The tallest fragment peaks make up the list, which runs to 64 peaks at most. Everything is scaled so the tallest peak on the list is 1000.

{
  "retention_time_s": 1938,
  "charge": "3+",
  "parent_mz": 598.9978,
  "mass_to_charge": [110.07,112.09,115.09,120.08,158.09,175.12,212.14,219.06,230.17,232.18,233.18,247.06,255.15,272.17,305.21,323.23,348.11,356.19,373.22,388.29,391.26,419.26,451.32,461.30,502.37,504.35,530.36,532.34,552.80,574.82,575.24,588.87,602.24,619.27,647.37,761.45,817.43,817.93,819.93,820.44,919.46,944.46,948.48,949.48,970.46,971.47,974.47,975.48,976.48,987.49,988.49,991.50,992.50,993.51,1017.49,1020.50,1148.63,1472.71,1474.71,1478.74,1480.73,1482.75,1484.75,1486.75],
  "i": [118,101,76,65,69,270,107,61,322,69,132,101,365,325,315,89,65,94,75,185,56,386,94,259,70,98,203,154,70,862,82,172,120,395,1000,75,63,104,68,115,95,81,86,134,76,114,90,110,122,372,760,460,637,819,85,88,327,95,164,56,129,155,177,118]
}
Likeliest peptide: [+304.2071]-NIDPK[+304.2071]PC[+45.9877]TPR
How sure: near certain, 99%
Mods: a TMTpro tag on the N-terminus, a TMTpro tag on K5 and methylthio (MMTS) blocking on C7 | Formula: C65[13C]14H133N17[15N]4O21S2 | Monoisotopic mass: 1793.9777 Da | Precursor mass error: -3.4 ppm | Intensity explained: 41% | Bonds covered: 7 of 9 | Taxon: Homo sapiens | Order taken from the database: P4-K5, P6-C7
Explained peaks: 175.12 = y1+ +R | 272.17 = y2+ +P | 373.22 = y3+ +T | 619.27 = y5+ +PC[+45.9877] | 1148.63 = y7+ +PK[+304.2071] | 574.82 = y7++ | 419.26 = b1+ +[+304.2071]-N | 532.34 = b2+ +I | 647.37 = b3+ +D | 588.87 = b5++ +PK[+304.2071] | 158.09 = y1-NH3+ | 255.15 = y2-NH3+ | 356.19 = y3-NH3+ | 602.24 = y5-NH3+ | 391.26 = a1+ | 504.35 = a2+ | 348.11 = PC[+45.9877]T internal | 112.09 = Imm-R-NH3 | 305.21 = whole tag

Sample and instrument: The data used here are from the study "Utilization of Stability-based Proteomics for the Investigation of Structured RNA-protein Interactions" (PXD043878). In terms of species, the sample is from Homo sapiens. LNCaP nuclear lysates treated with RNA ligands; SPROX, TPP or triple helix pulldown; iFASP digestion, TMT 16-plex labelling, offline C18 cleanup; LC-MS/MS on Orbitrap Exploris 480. Sample details: strain: LNCaP; material: nuclear lysate. Digest: trypsin. Note that the data were acquired on Orbitrap Exploris 480 with HCD fragmentation.